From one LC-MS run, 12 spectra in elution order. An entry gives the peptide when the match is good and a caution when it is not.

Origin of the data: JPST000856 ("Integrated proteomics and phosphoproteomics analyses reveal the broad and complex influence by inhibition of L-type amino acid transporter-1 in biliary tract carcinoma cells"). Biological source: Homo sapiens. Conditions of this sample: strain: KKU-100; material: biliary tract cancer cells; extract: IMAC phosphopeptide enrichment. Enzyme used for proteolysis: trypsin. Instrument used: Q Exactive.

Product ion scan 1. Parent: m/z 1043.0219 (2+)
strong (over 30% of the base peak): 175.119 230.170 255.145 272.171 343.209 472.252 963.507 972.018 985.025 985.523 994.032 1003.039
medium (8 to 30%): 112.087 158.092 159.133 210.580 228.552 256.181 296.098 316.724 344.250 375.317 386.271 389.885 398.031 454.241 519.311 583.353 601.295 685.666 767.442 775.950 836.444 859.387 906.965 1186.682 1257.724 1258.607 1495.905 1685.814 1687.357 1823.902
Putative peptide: (tmt)-RK(tmt)TSQS(ph)EEEEAPR
Conf.: possible
Lower-ranked matches: (tmt)-RK(tmt)TS(ph)QSEEEEAPR - unlikely; (tmt)-RK(tmt)T(ph)SQSEEEEAPR - unlikely
Same sequence; the site is what is uncertain.
Neutral mass: 2084.029 Da
Identified fragments, taking the likeliest candidate: 175.119 is y1, 272.171 is y2, 343.209 is y3, 472.252 is y4, 601.295 is y5, 859.387 is y7, 386.271 is b1, 158.092 is y1-17, 255.145 is y2-17, 454.241 is y4-18, 1257.724 is b7-98, 994.032 is p-98^2+, 112.087 is R-17 immonium, 230.170 is whole tag

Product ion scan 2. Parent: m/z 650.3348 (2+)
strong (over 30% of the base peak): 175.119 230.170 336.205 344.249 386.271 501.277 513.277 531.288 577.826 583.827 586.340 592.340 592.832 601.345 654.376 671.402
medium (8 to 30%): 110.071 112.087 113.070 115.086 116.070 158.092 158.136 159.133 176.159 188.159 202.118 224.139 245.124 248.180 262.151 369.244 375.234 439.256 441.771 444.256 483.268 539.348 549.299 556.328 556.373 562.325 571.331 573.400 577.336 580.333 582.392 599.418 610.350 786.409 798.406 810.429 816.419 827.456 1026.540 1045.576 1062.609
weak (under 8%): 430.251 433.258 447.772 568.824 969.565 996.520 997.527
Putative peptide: (tmt)-RLGDSS(ph)LSR
Conf.: probable
Modified residues: a TMT 6/10/11-plex tag on the N-terminus and phosphorylation on S6; Molecular formula: C47[13C]4H92N16[15N]O20P; Error: +0.3 ppm; Neutral mass: 1298.655 Da; Residues whose order the peaks leave open: L2-G3, S5-S6
Identified fragments: 175.119 is y1, 262.151 is y2, 375.234 is y3, 386.271 is b1, 556.373 is b3, 671.402 is b4, 336.205 is b4^2+, 158.092 is y1-17, 245.124 is y2-17, 444.256 is y4-98, 531.288 is y5-98, 816.419 is y8-98, 539.348 is b3-17, 654.376 is b4-17, 827.456 is b6-98, 601.345 is p-98^2+, 112.087 is R-17 immonium, 230.170 is whole tag

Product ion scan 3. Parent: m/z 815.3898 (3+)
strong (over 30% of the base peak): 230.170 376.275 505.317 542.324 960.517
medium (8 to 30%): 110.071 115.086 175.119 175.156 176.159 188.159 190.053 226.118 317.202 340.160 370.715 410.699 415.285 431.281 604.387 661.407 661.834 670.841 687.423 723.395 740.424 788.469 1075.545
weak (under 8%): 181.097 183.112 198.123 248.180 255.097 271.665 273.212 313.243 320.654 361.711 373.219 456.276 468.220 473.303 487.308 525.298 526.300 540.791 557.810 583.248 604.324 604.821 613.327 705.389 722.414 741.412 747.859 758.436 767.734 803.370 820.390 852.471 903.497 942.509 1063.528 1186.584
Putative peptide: (tmt)-SRS(ph)PTPQNQDGDTM(ox)VEK(tmt)
Conf.: confident
Modified residues: a TMT 6/10/11-plex tag on the N-terminus, phosphorylation on S3, oxidation on M14 and a TMT 6/10/11-plex tag on K17; Molecular formula: C91[13C]8H165N26[15N]2O39PS; Error: +0.8 ppm; Neutral mass: 2443.148 Da; Residues whose order the peaks leave open: P4-D12, T13-M14
Identified fragments: 376.275 is y1, 505.317 is y2, 604.387 is y3, 852.471 is y5, 317.202 is b1, 473.303 is b2, 320.654 is b3^2+, 487.308 is y2-18, 687.423 is y4-64, 788.469 is y5-64, 903.497 is y6-64, 960.517 is y7-64, 1075.545 is y8-64, 456.276 is b2-17, 542.324 is b3-98, 271.665 is b3-98^2+, 740.424 is b5-98, 820.390 is b5-18, 370.715 is b5-98^2+, 410.699 is b5-18^2+, 604.324 is b9-98^2+, 661.834 is b10-98^2+, 747.859 is b12-98^2+, 340.160 is int. PQN, 468.220 is int. PQNQ, 583.248 is int. PQNQD, 230.170 is whole tag, 604.821 is b9-98^2+ iso1

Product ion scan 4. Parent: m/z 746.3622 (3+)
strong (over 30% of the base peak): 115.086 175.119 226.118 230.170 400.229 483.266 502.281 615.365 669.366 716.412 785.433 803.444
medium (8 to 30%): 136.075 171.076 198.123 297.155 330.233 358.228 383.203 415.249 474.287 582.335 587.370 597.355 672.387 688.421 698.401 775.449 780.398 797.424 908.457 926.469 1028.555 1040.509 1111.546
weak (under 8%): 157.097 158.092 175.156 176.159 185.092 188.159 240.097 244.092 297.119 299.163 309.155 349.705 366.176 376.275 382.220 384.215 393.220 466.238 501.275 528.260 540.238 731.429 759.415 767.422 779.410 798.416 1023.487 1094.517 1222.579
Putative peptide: (tmt)-QGSITSPQANEQSVT(ph)PQR
Conf.: confident
Modified residues: a TMT 6/10/11-plex tag on the N-terminus and phosphorylation on T15; Molecular formula: C86[13C]4H151N27[15N]O36P; Error: -1.8 ppm; Neutral mass: 2236.065 Da; Residues whose order the peaks leave open: P7-Q8, A9-T15, P16-Q17
Identified fragments: 175.119 is y1, 400.229 is y3, 358.228 is b1, 415.249 is b2, 502.281 is b3, 615.365 is b4, 716.412 is b5, 803.444 is b6, 1028.555 is b8, 158.092 is y1-17, 382.220 is y3-18, 383.203 is y3-17, 483.266 is y4-98, 582.335 is y5-98, 669.366 is y6-98, 797.424 is y7-98, 926.469 is y8-98, 1040.509 is y9-98, 1111.546 is y10-98, 597.355 is b4-18, 698.401 is b5-18, 785.433 is b6-18, 330.233 is a1, 474.287 is a3, 587.370 is a4, 688.421 is a5, 775.449 is a6, 157.097 is int. SP-28, 185.092 is int. SP, 198.123 is int. PQ-28, 226.118 is int. PQ, 244.092 is int. NE, 297.155 is int. PQA, 540.238 is int. PQANE, 230.170 is whole tag

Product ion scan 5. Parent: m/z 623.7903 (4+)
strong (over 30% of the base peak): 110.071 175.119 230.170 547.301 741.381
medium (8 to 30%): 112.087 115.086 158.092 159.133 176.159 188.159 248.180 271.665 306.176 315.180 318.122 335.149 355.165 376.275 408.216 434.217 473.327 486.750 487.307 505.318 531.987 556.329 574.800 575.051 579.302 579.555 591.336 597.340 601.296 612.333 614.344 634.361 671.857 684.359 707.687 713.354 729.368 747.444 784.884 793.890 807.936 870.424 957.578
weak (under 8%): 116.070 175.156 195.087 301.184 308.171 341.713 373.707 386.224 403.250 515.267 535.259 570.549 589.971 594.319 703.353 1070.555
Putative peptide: (tmt)-SS(ph)RS(ph)VEDDK(tmt)EGHLVC(cam)R
Conf.: possible
Lower-ranked matches: (tmt)-S(ph)SRS(ph)VEDDK(tmt)EGHLVC(cam)R - possible
Same sequence; the site is what is uncertain.
Neutral mass: 2491.132 Da
Identified fragments, taking the likeliest candidate: 175.119 is y1, 335.149 is y2, 434.217 is y3, 547.301 is y4, 684.359 is y5, 741.381 is y6, 870.424 is y7, 614.344 is y8^2+, 671.857 is y9^2+, 729.368 is y10^2+, 793.890 is y11^2+, 158.092 is y1-17, 318.122 is y2-17, 784.884 is y11-18^2+, 386.224 is b2-98, 271.665 is b3-98^2+, 355.165 is b4-98^2+, 308.171 is int. GHL, 110.071 is H immonium, 112.087 is R-17 immonium, 230.170 is whole tag

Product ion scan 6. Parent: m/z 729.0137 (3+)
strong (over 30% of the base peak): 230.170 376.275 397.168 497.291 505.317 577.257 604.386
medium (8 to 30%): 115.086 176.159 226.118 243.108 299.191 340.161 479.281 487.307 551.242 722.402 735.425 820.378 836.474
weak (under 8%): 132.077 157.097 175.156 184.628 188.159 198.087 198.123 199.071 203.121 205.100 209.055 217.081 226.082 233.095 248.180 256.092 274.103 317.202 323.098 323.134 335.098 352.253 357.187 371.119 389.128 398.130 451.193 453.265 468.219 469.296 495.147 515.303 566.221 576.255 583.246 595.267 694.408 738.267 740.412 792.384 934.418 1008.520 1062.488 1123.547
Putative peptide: (tmt)-S(ph)PTPQNQDGDTMVEK(tmt)
Conf.: probable
Lower-ranked matches: (tmt)-SPT(ph)PQNQDGDTMVEK(tmt) - unlikely
Same sequence; the site is what is uncertain.
Modified residues: a TMT 6/10/11-plex tag on the N-terminus, phosphorylation on S1 and a TMT 6/10/11-plex tag on K15; Molecular formula: C82[13C]8H148N21[15N]2O35PS; Error: +0.8 ppm; Neutral mass: 2184.019 Da; Residues whose order the peaks leave open: P2-T3, P4-Q5, G9-D10
Identified fragments, taking the likeliest candidate: 376.275 is y1, 505.317 is y2, 604.386 is y3, 735.425 is y4, 836.474 is y5, 1008.520 is y7, 1123.547 is y8, 397.168 is b1, 595.267 is b3, 820.378 is b5, 934.418 is b6, 1062.488 is b7, 487.307 is y2-18, 497.291 is b3-98, 577.257 is b3-18, 722.402 is b5-98, 792.384 is a5, 198.123 is int. PQ-28, 199.071 is int. DT-18, 205.100 is int. TM-28, 217.081 is int. DT, 226.118 is int. PQ, 233.095 is int. TM, 243.108 is int. QN, 256.092 is int. GDT-18, 274.103 is int. GDT, 340.161 is int. PQN, 389.128 is int. DGDT, 468.219 is int. PQNQ, 583.246 is int. PQNQD, 230.170 is whole tag

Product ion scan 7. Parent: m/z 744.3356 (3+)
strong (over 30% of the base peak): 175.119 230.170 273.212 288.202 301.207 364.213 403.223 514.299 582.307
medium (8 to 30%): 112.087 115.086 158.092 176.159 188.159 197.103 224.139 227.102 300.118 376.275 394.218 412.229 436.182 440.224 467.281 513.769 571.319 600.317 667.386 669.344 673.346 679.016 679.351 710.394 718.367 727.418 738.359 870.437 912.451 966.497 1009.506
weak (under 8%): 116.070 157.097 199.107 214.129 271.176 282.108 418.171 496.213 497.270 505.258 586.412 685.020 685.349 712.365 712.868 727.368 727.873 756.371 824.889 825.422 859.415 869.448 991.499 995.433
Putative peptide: (tmt)-APSDS(ph)SLGT(ph)PSDGRPELR
Conf.: possible
Lower-ranked matches: (tmt)-APSDSS(ph)LGT(ph)PSDGRPELR - unlikely; (tmt)-APS(ph)DSSLGT(ph)PSDGRPELR - unlikely
Same sequence; the site is what is uncertain.
Neutral mass: 2229.985 Da
Identified fragments, taking the likeliest candidate: 175.119 is y1, 288.202 is y2, 514.299 is y4, 727.418 is y6, 364.213 is y6^2+, 513.769 is y9^2+, 301.207 is b1, 600.317 is b4, 158.092 is y1-17, 271.176 is y2-17, 497.270 is y4-17, 710.394 is y6-17, 825.422 is y7-17, 912.451 is y8-17, 1009.506 is y9-17, 505.258 is y9-17^2+, 467.281 is b3-18, 582.307 is b4-18, 669.344 is b5-98, 756.371 is b6-98, 869.448 is b7-98, 273.212 is a1, 199.107 is int. PE-28, 214.129 is int. GR, 227.102 is int. PE, 282.108 is int. PSD-18, 300.118 is int. PSD, 440.224 is int. GRPE, 112.087 is R-17 immonium, 230.170 is whole tag

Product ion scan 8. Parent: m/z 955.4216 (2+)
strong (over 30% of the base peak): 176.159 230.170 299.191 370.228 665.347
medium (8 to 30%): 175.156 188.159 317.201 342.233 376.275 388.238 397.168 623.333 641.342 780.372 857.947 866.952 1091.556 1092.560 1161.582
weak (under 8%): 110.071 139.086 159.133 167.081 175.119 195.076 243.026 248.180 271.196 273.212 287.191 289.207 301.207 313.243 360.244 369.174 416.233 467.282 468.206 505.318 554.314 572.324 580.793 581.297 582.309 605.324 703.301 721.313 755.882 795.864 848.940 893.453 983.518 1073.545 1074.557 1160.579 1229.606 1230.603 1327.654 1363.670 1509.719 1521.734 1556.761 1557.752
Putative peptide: (tmt)-S(ph)APSS(ph)PTLDC(cam)EK(tmt)
Conf.: probable
Modified residues: a TMT 6/10/11-plex tag on the N-terminus, phosphorylation on S1, phosphorylation on S5, carbamidomethylation on C10 and a TMT 6/10/11-plex tag on K12; Molecular formula: C68[13C]8H128N16[15N]2O32P2S; Error: -3.2 ppm; Neutral mass: 1908.829 Da; Residues whose order the peaks leave open: P3-S5, P6-T7
Identified fragments: 376.275 is y1, 505.318 is y2, 665.347 is y3, 780.372 is y4, 893.453 is y5, 1091.556 is y7, 397.168 is b1, 468.206 is b2, 1073.545 is y7-18, 1160.579 is y8-98, 580.793 is y8-98^2+, 370.228 is b2-98, 467.282 is b3-98, 554.314 is b4-98, 721.313 is b5-98, 369.174 is a1, 230.170 is whole tag, 581.297 is y8-98^2+ iso1, 1074.557 is y7-18 iso1, 1092.560 is y7 iso1

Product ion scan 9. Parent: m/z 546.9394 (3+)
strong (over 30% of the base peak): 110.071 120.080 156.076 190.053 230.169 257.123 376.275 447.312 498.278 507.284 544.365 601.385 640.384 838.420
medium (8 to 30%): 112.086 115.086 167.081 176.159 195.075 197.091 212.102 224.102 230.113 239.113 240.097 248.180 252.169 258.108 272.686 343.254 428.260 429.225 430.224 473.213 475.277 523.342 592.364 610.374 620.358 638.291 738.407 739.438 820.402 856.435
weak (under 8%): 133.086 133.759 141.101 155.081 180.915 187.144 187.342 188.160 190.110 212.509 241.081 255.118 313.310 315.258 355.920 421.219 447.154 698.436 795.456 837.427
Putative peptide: (ac)-M(ox)QELTLS(ph)PGPAK(tmt)
Conf.: likely
Lower-ranked matches: (ac)-M(ox)QELT(ph)LSPGPAK(tmt) - unlikely
Same sequence; the site is what is uncertain.
Neutral mass: 1637.796 Da
Identified fragments, taking the likeliest candidate: 376.275 is y1, 447.312 is y2, 544.365 is y3, 272.686 is y3^2+, 601.385 is y4, 698.436 is y5, 190.053 is b1, 447.154 is b3, 230.169 is whole tag

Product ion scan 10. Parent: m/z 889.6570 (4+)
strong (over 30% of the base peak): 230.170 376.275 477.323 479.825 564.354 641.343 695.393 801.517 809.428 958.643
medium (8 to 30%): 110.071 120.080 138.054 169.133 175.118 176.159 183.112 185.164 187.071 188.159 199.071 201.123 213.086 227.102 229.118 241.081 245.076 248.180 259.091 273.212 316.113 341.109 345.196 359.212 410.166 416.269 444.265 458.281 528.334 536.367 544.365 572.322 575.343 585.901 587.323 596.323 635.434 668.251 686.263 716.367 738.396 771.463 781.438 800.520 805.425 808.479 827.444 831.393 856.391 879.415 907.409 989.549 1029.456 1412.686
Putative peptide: (tmt)-DVQS(ph)PAPSENPDVS(ph)HPEEESNIIMSTK(tmt)
Conf.: unlikely
Lower-ranked matches: (tmt)-DVQS(ph)PAPS(ph)ENPDVSHPEEESNIIMSTK(tmt) - unlikely; (tmt)-DVQS(ph)PAPSENPDVSHPEEES(ph)NIIMSTK(tmt) - unlikely
Same sequence; the site is what is uncertain.
Neutral mass: 3554.599 Da
Identified fragments, taking the likeliest candidate: 376.275 is y1, 477.323 is y2, 564.354 is y3, 695.393 is y4, 808.479 is y5, 345.196 is b1, 444.265 is b2, 572.322 is b3, 907.409 is b6, 641.343 is b4-98, 738.396 is b5-98, 809.428 is b6-98, 416.269 is a2, 879.415 is a6, 686.263 is int. PEEESN, 110.071 is H immonium, 230.170 is whole tag

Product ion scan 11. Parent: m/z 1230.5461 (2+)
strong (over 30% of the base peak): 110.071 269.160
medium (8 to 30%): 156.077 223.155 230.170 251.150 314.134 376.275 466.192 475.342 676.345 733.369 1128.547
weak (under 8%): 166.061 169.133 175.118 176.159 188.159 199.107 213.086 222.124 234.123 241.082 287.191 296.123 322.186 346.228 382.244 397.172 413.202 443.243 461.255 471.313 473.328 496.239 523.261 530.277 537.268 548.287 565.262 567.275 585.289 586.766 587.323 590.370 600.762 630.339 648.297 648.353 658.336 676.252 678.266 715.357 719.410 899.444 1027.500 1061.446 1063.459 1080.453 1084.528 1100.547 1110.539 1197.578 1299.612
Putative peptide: (tmt)-GSSSQGPS(ph)QTST(ph)PTDVTAIHL
Conf.: unlikely
Lower-ranked matches: (tmt)-GSSSQGPS(ph)QTSTPT(ph)DVTAIHL - unlikely; (tmt)-GSSSQGPS(ph)QTS(ph)TPTDVTAIHL - unlikely; (tmt)-GSSSQGPSQT(ph)ST(ph)PTDVTAIHL - unlikely
Same sequence; the site is what is uncertain.
Neutral mass: 2459.078 Da
Identified fragments, taking the likeliest candidate: 269.160 is y2, 382.244 is y3, 287.191 is b1, 461.255 is b3, 548.287 is b4, 676.345 is b5, 733.369 is b6, 251.150 is y2-18, 565.262 is y10-18^2+, 443.243 is b3-18, 530.277 is b4-18, 658.336 is b5-18, 715.357 is b6-18, 899.444 is b8-98, 1027.500 is b9-98, 1128.547 is b10-98, 346.228 is a2, 648.353 is a5, 199.107 is int. PT, 296.123 is int. PTD-18, 314.134 is int. PTD, 322.186 is int. AIH, 413.202 is int. PTDV, 585.289 is int. PTDVTA, 110.071 is H immonium, 230.170 is whole tag

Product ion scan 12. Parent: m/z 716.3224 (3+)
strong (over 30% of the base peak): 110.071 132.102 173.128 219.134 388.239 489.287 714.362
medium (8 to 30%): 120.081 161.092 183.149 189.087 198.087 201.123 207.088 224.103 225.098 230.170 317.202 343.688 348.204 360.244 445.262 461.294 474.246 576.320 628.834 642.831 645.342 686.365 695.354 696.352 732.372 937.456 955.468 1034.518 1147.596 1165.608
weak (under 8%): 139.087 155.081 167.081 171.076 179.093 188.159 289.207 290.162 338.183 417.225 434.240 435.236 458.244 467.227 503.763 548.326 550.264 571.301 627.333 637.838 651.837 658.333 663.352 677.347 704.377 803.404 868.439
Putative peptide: (tmt)-SATSSS(ph)PGS(ph)PLHSLETSL
Conf.: possible
Lower-ranked matches: (tmt)-SATSSS(ph)PGSPLHS(ph)LETSL - unlikely; (tmt)-SATSSSPGS(ph)PLHS(ph)LETSL - unlikely
Same sequence; the site is what is uncertain.
Neutral mass: 2145.945 Da
Identified fragments, taking the likeliest candidate: 132.102 is y1, 219.134 is y2, 317.202 is b1, 388.239 is b2, 489.287 is b3, 576.320 is b4, 663.352 is b5, 201.123 is y2-18, 645.342 is b5-18, 732.372 is b6-98, 289.207 is a1, 360.244 is a2, 461.294 is a3, 548.326 is a4, 155.081 is int. PG, 161.092 is int. TS-28, 171.076 is int. TS-18, 189.087 is int. TS, 207.088 is int. HS-18, 225.098 is int. HS, 338.183 is int. LHS, 348.204 is int. PLH, 435.236 is int. PLHS, 467.227 is int. HSLE, 110.071 is H immonium, 230.170 is whole tag